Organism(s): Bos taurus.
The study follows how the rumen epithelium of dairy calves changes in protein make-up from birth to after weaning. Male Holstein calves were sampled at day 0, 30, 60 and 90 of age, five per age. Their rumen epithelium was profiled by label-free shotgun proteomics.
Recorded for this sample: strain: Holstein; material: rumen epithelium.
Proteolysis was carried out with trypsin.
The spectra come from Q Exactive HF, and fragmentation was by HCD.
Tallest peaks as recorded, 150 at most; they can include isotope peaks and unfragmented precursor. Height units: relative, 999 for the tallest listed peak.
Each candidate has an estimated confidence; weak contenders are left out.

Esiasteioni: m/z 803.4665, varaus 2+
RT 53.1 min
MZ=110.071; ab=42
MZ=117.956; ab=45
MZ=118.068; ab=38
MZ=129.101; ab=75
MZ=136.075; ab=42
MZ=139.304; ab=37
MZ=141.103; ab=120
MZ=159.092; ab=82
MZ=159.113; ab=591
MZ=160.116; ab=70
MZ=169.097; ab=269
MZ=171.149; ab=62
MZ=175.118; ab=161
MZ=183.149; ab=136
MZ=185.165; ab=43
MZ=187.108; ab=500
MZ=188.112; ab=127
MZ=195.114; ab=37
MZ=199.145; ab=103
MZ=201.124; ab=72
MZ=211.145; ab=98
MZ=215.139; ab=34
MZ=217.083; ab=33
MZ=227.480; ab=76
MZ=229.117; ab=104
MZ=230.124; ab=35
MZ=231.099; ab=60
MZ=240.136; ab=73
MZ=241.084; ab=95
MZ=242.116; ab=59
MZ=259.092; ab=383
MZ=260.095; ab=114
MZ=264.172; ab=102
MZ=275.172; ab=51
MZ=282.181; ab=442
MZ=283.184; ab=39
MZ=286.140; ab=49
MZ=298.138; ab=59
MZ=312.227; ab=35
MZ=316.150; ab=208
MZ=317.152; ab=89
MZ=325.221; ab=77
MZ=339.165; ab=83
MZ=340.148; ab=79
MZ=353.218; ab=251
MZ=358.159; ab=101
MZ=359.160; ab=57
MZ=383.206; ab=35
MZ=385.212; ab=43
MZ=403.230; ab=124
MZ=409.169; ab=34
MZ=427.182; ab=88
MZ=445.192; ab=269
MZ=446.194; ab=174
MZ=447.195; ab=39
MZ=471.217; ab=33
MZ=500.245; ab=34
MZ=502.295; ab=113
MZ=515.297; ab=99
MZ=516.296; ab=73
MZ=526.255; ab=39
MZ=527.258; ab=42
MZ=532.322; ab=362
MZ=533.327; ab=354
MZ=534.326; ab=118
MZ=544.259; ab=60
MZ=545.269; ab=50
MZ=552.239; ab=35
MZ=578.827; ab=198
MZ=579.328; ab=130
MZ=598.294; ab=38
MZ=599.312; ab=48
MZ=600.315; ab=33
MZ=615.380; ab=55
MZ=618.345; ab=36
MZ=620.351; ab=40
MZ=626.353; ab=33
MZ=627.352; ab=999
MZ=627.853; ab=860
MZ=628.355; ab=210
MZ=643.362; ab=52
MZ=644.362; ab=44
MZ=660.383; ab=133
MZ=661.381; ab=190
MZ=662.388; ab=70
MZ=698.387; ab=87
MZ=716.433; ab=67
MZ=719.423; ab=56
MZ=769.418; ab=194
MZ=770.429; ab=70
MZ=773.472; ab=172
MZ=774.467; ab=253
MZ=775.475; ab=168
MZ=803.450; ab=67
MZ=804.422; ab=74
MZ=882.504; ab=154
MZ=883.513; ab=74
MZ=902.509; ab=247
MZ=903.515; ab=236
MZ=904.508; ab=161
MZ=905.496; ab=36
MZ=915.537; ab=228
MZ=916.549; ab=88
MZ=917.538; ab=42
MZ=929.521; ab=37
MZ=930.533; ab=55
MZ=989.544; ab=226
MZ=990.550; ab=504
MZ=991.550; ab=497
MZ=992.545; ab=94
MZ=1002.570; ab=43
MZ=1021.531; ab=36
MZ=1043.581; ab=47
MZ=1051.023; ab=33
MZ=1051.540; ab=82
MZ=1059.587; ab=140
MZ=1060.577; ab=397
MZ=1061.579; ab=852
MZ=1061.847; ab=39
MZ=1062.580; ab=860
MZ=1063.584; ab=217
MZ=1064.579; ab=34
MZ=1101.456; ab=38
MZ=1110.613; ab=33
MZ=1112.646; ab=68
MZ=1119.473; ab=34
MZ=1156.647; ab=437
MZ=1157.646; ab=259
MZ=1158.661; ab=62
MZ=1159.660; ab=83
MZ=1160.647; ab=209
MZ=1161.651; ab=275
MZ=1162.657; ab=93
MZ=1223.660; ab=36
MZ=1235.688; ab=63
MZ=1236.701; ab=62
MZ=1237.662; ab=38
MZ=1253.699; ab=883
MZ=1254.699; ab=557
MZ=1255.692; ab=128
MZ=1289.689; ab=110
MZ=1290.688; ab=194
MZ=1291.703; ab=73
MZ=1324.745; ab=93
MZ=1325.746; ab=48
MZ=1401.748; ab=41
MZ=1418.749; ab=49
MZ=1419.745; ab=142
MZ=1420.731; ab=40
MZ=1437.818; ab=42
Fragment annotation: 175.12 = y1 +R | 620.35 = y5 | 719.42 = y6 +V | 915.54 = y8 +PV | 1002.57 = y9 +S | 1059.59 = y10 +G | 1156.65 = y11 +P | 578.83 = y11^2 | 1253.70 = y12 +P | 627.35 = y12^2 | 1324.75 = y13 +A | 1437.82 = y14 +L | 169.10 = b2 +AP | 282.18 = b3 +L | 353.22 = b4 +A | 1235.69 = y12-H2O | 618.35 = y12-H2O^2 | 264.17 = b3-H2O | 141.10 = a2 | 325.22 = a4 | 242.12 = internal PGS | 339.17 = internal PPGS | 283.18 = b3 M+1 | 579.33 = y11^2 M+1 | 627.85 = y12^2 M+1 | 628.36 = y12^2 M+2 | 1157.65 = y11 M+1 | 1236.70 = y12-H2O M+1 | 1254.70 = y12 M+1 | 1255.69 = y12 M+2 | 1325.75 = y13 M+1
First choice: APLAPPGSPVVNALFR
Confidence in the match: 90%
Close rivals: none
PTMs: none
Formula: C75H120N20O19
Calculated mass: 1604.9039 Da
Error: +9.1 ppm
Bond coverage: 10 of 15
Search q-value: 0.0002
Source protein: Inositol-3-phosphate synthase 1 (ISYNA1, Q2NL29)
Protein positions: 466-481
Precursor neutral mass: 1604.918 Da